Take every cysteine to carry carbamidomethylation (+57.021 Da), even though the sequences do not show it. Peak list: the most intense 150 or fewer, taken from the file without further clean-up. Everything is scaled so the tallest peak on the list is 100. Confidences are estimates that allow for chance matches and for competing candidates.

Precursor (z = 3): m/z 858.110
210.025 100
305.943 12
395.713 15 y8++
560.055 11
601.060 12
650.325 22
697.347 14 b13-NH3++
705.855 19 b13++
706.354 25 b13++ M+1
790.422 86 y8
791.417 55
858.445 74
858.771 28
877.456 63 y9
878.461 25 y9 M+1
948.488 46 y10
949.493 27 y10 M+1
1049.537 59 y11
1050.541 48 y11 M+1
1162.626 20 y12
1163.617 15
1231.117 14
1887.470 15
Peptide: IADLSHLKEMGSQITASPGSVGFAR
ID confidence: weak
Precursor neutral mass: 2571.308 Da

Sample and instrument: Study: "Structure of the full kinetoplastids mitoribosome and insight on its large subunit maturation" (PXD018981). Species in the dataset: Leishmania tarentolae and Trypanosoma cruzi cruzi. Digestion enzyme: trypsin. Spectrometer: Q Exactive.